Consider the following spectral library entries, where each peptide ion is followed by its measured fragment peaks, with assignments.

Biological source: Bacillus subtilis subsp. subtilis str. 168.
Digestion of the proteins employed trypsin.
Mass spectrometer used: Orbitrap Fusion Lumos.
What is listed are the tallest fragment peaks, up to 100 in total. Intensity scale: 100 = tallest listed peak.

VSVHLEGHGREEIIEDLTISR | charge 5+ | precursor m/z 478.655
- 159.113 (2) [a2],
- 166.876 (2),
- 173.256 (2),
- 175.119 (5) [y1],
- 177.283 (2),
- 178.280 (27),
- 182.270 (2),
- 183.181 (2),
- 187.108 (6) [b2],
- 187.144 (7) [int(LT-28)],
- 188.121 (8) [y3(2+)],
- 197.097 (2),
- 197.128 (2) [int(LT-18)],
- 201.123 (3) [int(IS)],
- 202.173 (2),
- 210.175 (2),
- 213.428 (2),
- 215.103 (3),
- 215.139 (5) [int(LT)],
- 238.645 (8) [y4(2+)],
- 244.932 (2),
- 245.077 (4) [int(ED)],
- 245.125 (3) [y2-17],
- 252.640 (2),
- 255.008 (2),
- 262.151 (30) [y2],
- 272.635 (2),
- 277.065 (2),
- 367.133 (5),
- 374.181 (4),
- 375.235 (68) [y3],
- 380.218 (2),
- 412.740 (3),
- 415.222 (2),
- 416.227 (3),
- 429.235 (2),
- 434.881 (2),
- 438.436 (3),
- 464.043 (3),
- 471.442 (4),
- 475.053 (44) [parent-18(5+)],
- 475.254 (39) [parent-17(5+)],
- 475.454 (44) [parent-17(5+) iso1],
- 475.655 (14) [parent-17(5+) iso2],
- 475.856 (3) [parent-17(5+) iso3],
- 476.283 (51) [y4],
- 481.917 (4) [b13(3+)],
- 482.250 (6) [b13(3+) iso1],
- 493.008 (8),
- 493.259 (5),
- 494.247 (2),
- 496.299 (5),
- 498.014 (3),
- 501.011 (3),
- 504.511 (6),
- 504.761 (9),
- 519.610 (4) [b14(3+)],
- 519.788 (10),
- 547.039 (4),
- 547.292 (4),
- 552.271 (3),
- 558.297 (3),
- 558.798 (4),
- 560.265 (4),
- 560.767 (7),
- 562.624 (5) [b15(3+)],
- 562.960 (8) [b15(3+) iso1],
- 568.797 (3),
- 569.049 (6),
- 569.824 (4),
- 594.963 (3),
- 595.301 (4),
- 600.968 (74) [b16(3+)],
- 601.302 (100) [b11(2+)],
- 624.836 (3),
- 625.287 (6),
- 625.789 (6),
- 638.661 (4) [b17(3+)],
- 638.996 (12),
- 650.340 (4) [y11-18(2+)],
- 665.829 (9) [b12(2+)],
- 667.009 (6),
- 672.344 (8) [b18(3+)],
- 672.837 (4),
- 682.343 (3),
- 708.873 (3),
- 722.371 (22),
- 778.912 (9) [b14(2+)],
- 790.579 (2),
- 816.428 (2),
- 843.435 (4) [b15(2+)],
- 847.020 (2),
- 851.413 (5),
- 869.729 (3),
- 892.445 (3),
- 900.947 (45) [b16(2+)],
- 901.448 (56) [b16(2+) iso1],
- 957.990 (4),
- 1265.568 (3)
How sure: firm

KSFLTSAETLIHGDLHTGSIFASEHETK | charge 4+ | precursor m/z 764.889
- 178.278 (44),
- 178.283 (88),
- 207.113 (14),
- 216.134 (8) [b2],
- 248.161 (23) [y2],
- 254.500 (7),
- 254.832 (7),
- 267.108 (10) [int(EH)],
- 316.943 (7),
- 368.203 (8) [b7(2+)],
- 377.204 (8) [y3],
- 472.505 (7),
- 476.286 (10) [b4],
- 478.243 (9),
- 514.262 (21) [y4],
- 573.059 (8),
- 602.991 (9),
- 617.991 (11) [b17(3+)],
- 622.631 (21) [y17(3+)],
- 637.331 (10),
- 653.817 (14) [y12(2+)],
- 656.677 (12),
- 660.008 (8),
- 660.340 (17),
- 664.863 (17) [b12(2+)],
- 666.010 (26) [b19(3+)],
- 666.343 (42) [b19(3+) iso1],
- 694.376 (10),
- 695.043 (15),
- 697.699 (15),
- 698.034 (37),
- 701.289 (9),
- 703.704 (13) [b20(3+)],
- 704.048 (10),
- 704.372 (12),
- 728.615 (12),
- 730.337 (28) [y6],
- 732.902 (10),
- 742.362 (8),
- 750.890 (15) [b14(2+)],
- 751.390 (19) [b14(2+) iso1],
- 752.726 (16) [b21(3+)],
- 753.890 (14),
- 754.138 (11),
- 754.389 (16),
- 756.381 (21),
- 756.630 (19),
- 760.382 (12) [parent-18(4+)],
- 760.636 (100) [parent-17(4+)],
- 760.887 (61) [parent-17(4+) iso1],
- 761.617 (11),
- 762.747 (10),
- 769.882 (14) [y14-18(2+)],
- 776.742 (13),
- 778.889 (19) [y14(2+)],
- 783.297 (10),
- 801.373 (45) [y7],
- 807.431 (9) [b15(2+)],
- 807.931 (14) [b15(2+) iso1],
- 827.403 (11) [y23(3+)],
- 828.077 (8),
- 839.479 (11),
- 861.089 (12) [y24(3+)],
- 862.894 (9),
- 864.447 (20) [b8],
- 864.912 (35) [y16(2+)],
- 875.960 (12) [b16(2+)],
- 876.462 (15) [b16(2+) iso1],
- 882.494 (15),
- 898.786 (15) [y25(3+)],
- 899.452 (15),
- 924.436 (21) [y17-18(2+)],
- 933.443 (41) [y17(2+)],
- 933.943 (69) [y17(2+) iso1],
- 937.134 (15) [b26(3+)],
- 947.016 (18),
- 948.141 (29),
- 948.442 (72) [y8],
- 965.492 (12) [b9],
- 971.148 (20),
- 976.818 (16) [y27(3+)],
- 977.152 (58),
- 989.987 (21) [y18(2+)],
- 990.486 (28) [y18(2+) iso1],
- 1004.531 (9),
- 1046.543 (10),
- 1051.502 (9),
- 1055.553 (14),
- 1062.528 (12),
- 1078.576 (19) [b10],
- 1102.793 (9),
- 1148.557 (16) [y10],
- 1191.665 (16) [b11],
- 1197.581 (10),
- 1205.577 (11) [y11],
- 1206.580 (15) [y11 iso1],
- 1240.600 (10) [y23(2+)],
- 1248.649 (10),
- 1273.151 (11),
- 1291.630 (16)
How sure: firm